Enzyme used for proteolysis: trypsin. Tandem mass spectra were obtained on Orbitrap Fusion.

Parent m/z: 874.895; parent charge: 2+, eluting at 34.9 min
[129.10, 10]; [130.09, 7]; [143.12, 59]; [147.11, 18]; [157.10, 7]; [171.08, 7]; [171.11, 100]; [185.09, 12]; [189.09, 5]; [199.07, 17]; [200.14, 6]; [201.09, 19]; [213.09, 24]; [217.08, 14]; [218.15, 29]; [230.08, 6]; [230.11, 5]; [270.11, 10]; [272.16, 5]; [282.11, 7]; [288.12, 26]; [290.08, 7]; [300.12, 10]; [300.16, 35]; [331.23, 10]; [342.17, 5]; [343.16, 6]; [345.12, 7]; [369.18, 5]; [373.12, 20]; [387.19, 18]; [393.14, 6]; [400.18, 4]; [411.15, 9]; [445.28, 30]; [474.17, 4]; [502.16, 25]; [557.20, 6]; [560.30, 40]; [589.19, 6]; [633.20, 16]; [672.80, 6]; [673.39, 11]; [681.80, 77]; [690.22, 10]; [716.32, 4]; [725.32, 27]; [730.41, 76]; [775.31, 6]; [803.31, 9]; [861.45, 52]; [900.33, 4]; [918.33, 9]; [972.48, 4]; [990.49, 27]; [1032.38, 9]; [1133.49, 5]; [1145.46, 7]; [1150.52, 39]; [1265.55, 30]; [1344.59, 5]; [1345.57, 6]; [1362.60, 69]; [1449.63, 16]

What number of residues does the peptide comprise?
Length: 16 residues.

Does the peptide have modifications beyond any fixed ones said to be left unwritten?
Yep: carbamidomethylation on C7.

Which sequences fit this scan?
VAESPDC[Carbamidomethyl]EMGIDNLAK
Probability correct: 0.99

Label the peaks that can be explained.
171.11 b2, 681.80 y12^2, 730.41 y7, 1362.60 y12, 143.12 a2, 861.45 y8, 560.30 y5, 1150.52 y10, 300.16 b3, 1265.55 y11, 445.28 y4, 218.15 y2, 725.32 y13^2, 990.49 y9, 288.12 int(AES), 502.16 int(PDC[Carbamidomethyl]E), 213.09 int(PD), 373.12 int(PDC[Carbamidomethyl]), 201.09 int(AE), 147.11 y1, 387.19 b4, 199.07 int(ES-H2O), 1449.63 y13, 633.20 int(PDC[Carbamidomethyl]EM), 217.08 int(ES), 185.09 int(SP), 673.39 y6, 129.10 y1-H2O, 270.11 int(AES-H2O), 331.23 y3, 690.22 int(PDC[Carbamidomethyl]EMG), 300.12 int(SPD), 290.08 int(C[Carbamidomethyl]E), 282.11 int(SPD-H2O), 130.09 y1-NH3, 157.10 int(SP-CO), 343.16 int(IDN), 200.14 y2-H2O, 672.80 y12-H2O^2, 1345.57 y12-NH3, 230.08 int(DN), 1344.59 y12-H2O, 1133.49 y10-NH3, 189.09 int(ES-CO), 369.18 b4-H2O, 272.16 a3, 716.32 y13-H2O^2, 400.18 int(GIDN), 972.48 y9-H2O

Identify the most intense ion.
m/z: 171.11 | Ion: b2 | Description: the first 2 residues (VA), charge 1+